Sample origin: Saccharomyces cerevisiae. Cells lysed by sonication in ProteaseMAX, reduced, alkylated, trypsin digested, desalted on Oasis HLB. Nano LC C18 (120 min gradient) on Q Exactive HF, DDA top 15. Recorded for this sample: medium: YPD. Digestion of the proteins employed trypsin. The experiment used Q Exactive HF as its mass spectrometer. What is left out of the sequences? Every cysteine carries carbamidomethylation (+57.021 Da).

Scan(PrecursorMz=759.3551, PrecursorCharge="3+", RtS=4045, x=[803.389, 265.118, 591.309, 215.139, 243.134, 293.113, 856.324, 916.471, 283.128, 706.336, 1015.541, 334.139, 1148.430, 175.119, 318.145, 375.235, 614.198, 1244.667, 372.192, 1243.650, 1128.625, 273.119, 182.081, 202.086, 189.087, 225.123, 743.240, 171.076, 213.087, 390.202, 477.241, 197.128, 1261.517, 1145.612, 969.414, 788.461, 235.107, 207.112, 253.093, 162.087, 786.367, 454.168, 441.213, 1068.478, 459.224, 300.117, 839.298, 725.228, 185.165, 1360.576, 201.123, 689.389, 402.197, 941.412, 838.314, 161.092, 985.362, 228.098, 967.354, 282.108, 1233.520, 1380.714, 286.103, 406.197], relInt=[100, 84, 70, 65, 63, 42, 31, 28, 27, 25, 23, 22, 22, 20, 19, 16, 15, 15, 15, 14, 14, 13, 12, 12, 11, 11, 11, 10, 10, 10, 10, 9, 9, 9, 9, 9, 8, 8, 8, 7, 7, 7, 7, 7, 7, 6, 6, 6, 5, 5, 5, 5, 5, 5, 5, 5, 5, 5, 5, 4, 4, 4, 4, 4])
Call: YELECSNHDIVLPDSESLR
Match confidence: 0.99
Not ruled out: n/a
PTMs: only the fixed ones | Formula: C96H150N26O36S | Calculated monoisotopic mass: 2275.0427 Da | Mass error: +0.3 ppm | Cleavages seen: 12 of 18 | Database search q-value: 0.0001 | Source protein: Phosphoglycerate mutase 2 (GPM2, Q12008) | Position in protein: 193-211 | Taxon: Saccharomyces cerevisiae
Fragment matches:
175.119  y1
201.123  int(SL)
213.087  int(PD)
215.139  int(EL-CO)
225.123  int(EL-H2O)
243.134  int(EL)
253.093  int(HD)
265.118  a2
282.108  int(PDS-H2O)
293.113  b2
300.117  int(PDS)
375.235  y3
402.197  y7 2+
406.197  b3
454.168  int(SNHD)
591.309  y5
706.336  y6
786.367  y7-NH3
803.389  y7
916.471  y8
1015.541  y9
1128.625  y10
1148.430  b9
1233.520  a10
1243.650  y11
1261.517  b10
1360.576  b11
1380.714  y12